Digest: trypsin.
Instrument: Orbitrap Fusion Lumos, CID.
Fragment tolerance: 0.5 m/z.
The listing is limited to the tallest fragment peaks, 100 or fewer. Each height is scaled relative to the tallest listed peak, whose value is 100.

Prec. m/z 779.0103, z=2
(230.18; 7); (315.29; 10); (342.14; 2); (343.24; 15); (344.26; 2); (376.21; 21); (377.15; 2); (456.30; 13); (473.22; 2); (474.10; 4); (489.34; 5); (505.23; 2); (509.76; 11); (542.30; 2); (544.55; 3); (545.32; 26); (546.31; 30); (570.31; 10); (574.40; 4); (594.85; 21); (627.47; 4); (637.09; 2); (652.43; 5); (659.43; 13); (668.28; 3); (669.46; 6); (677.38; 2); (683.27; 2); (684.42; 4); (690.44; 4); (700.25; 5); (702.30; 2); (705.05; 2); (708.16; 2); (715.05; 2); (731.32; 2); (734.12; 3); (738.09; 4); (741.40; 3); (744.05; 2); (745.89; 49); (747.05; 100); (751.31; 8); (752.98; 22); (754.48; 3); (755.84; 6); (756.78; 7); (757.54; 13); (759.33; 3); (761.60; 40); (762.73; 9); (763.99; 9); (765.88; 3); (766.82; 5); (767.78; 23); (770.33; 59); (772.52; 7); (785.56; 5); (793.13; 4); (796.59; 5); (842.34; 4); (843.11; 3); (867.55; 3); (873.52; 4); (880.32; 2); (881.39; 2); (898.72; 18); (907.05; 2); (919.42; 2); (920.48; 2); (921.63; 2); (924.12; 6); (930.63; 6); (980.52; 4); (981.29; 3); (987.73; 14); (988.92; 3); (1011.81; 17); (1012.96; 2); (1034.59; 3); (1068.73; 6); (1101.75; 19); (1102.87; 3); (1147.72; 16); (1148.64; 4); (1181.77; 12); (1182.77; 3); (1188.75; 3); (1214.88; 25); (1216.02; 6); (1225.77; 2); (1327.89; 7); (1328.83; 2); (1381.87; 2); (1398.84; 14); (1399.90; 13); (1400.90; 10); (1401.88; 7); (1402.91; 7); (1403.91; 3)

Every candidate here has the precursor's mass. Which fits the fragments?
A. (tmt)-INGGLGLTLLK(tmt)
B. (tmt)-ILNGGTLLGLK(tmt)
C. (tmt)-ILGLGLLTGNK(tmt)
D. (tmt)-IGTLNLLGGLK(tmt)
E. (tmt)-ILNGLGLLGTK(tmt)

Answer: B

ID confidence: 99%
Annotated peaks: a1 at 315.29, b1 at 343.24, y1 at 376.21, y1 M+1 at 377.15, b2 at 456.30, y2 at 489.34, y3 at 546.31, b3 at 570.31, b4 at 627.47, y4 at 659.43, b5 at 684.42, a6 at 757.54, precursor-18^2+ at 770.33, y5 at 772.52, b6 at 785.56, y6 at 873.52, b7 at 898.72, y7 at 930.63, y8 at 987.73, y8 M+1 at 988.92, b8 at 1011.81, b8 M+1 at 1012.96, b9 at 1068.73, y9 at 1101.75, y9 M+1 at 1102.87, b10 at 1181.77, b10 M+1 at 1182.77, y10 at 1214.88, y10 M+1 at 1216.02